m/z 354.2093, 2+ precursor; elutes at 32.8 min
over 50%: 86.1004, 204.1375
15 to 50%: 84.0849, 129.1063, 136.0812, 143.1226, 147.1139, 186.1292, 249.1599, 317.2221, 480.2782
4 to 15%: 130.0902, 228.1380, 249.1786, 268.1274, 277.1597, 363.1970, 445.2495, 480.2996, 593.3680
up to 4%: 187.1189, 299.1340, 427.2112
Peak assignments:
204.1375	y2
480.2782	y4
317.2221	y3
147.1139	y1
593.3680	y5
228.1380	b3
Possible peptides: {"GGIYIGK": 0.99}
Modified residues: none; Elemental formula: C33H54N8O9; Matched intensity: 39%; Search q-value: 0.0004; Taxon: Helicobacter pylori

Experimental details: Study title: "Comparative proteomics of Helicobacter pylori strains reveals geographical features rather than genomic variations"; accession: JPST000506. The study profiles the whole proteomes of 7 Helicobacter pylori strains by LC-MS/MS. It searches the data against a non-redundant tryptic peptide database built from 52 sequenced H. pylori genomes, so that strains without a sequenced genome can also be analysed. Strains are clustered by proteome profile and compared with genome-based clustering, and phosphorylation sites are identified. Experimental condition: organism: Helicobacter pylori. Digestion enzyme: trypsin.